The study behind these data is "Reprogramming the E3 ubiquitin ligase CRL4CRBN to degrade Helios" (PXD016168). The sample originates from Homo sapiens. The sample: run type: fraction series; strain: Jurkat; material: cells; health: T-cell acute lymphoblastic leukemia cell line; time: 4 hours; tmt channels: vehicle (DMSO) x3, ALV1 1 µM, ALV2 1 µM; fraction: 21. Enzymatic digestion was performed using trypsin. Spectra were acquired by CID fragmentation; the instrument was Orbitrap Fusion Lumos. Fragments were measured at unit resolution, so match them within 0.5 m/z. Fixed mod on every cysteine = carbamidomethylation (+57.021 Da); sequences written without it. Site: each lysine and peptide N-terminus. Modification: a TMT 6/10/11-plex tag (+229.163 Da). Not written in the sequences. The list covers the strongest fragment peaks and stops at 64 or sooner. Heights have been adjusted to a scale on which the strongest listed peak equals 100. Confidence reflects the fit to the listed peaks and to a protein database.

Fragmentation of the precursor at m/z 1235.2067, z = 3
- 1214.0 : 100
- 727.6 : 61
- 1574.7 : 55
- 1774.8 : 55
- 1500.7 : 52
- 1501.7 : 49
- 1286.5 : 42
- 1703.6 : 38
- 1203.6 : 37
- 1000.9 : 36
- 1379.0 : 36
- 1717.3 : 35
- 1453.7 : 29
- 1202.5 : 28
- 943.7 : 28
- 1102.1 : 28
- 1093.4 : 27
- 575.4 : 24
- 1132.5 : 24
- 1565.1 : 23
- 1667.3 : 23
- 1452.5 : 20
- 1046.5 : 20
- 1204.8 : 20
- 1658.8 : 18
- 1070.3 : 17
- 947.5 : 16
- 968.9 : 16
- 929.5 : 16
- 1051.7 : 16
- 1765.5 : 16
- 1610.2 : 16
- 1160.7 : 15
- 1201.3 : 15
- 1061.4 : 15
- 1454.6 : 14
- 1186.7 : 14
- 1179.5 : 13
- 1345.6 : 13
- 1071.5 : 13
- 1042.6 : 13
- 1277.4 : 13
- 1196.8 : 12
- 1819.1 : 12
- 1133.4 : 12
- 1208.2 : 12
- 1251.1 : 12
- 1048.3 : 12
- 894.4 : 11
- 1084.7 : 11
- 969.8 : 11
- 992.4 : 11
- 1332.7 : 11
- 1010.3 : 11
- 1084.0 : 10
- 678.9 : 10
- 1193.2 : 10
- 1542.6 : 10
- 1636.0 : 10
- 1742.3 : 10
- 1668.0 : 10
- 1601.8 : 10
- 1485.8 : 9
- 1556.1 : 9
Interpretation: TEDSIRDYEDGM[Oxidation]EVDTTPTVAGQ[Deamidated]FEDADVDH (doubtful) / TEDSIR[Deamidated]DYEDGM[Oxidation]EVDTTPTVAGQFEDADVDH (doubtful)
Localization is not certain.
Neutral mass: 3702.598 Da
Annotation for the leading candidate:
- 1214.0 : 100 "unknown"
- 727.6 : 61 "b(10)²⁺"
- 1574.7 : 55 "b(26)²⁺"
- 1774.8 : 55 "b(30)²⁺"
- 1500.7 : 52 "unknown"
- 1501.7 : 49 "unknown"
- 1286.5 : 42 "b(21)²⁺"
- 1703.6 : 38 "y(16)"
- 1203.6 : 37 "unknown"
- 1000.9 : 36 "b(15)²⁺"
- 1379.0 : 36 "b(23)²⁺"
- 1717.3 : 35 "b(29)²⁺"
- 1453.7 : 29 "b(10)"
- 1202.5 : 28 "unknown"
- 943.7 : 28 "b(14)²⁺"
- 1102.1 : 28 "b(17)²⁺"
- 1093.4 : 27 "unknown"
- 575.4 : 24 "b(3)"
- 1132.5 : 24 "unknown"
- 1565.1 : 23 "y(28)²⁺"
- 1667.3 : 23 "unknown"
- 1452.5 : 20 "b(24)²⁺"
- 1046.5 : 20 "b(7)"
- 1204.8 : 20 "unknown"
- 1658.8 : 18 "b(28)-H2O²⁺"
- 1070.3 : 17 "unknown"
- 947.5 : 16 "y(8)"
- 968.9 : 16 "unknown"
- 929.5 : 16 "unknown"
- 1051.7 : 16 "b(16)²⁺"
- 1765.5 : 16 "unknown"
- 1610.2 : 16 "b(27)²⁺"
- 1160.7 : 15 "unknown"
- 1201.3 : 15 "b(19)²⁺"
- 1061.4 : 15 "unknown"
- 1454.6 : 14 "b(10) M+1"
- 1186.7 : 14 "unknown"
- 1179.5 : 13 "unknown"
- 1345.6 : 13 "unknown"
- 1071.5 : 13 "unknown"
- 1042.6 : 13 "b(16)-H2O²⁺"
- 1277.4 : 13 "unknown"
- 1196.8 : 12 "unknown"
- 1819.1 : 12 "unknown"
- 1133.4 : 12 "unknown"
- 1208.2 : 12 "unknown"
- 1251.1 : 12 "unknown"
- 1048.3 : 12 "unknown"
- 894.4 : 11 "unknown"
- 1084.7 : 11 "unknown"
- 969.8 : 11 "unknown"
- 992.4 : 11 "unknown"
- 1332.7 : 11 "unknown"
- 1010.3 : 11 "unknown"
- 1084.0 : 10 "unknown"
- 678.9 : 10 "unknown"
- 1193.2 : 10 "unknown"
- 1542.6 : 10 "unknown"
- 1636.0 : 10 "unknown"
- 1742.3 : 10 "unknown"
- 1668.0 : 10 "b(28)²⁺"
- 1601.8 : 10 "unknown"
- 1485.8 : 9 "unknown"
- 1556.1 : 9 "unknown"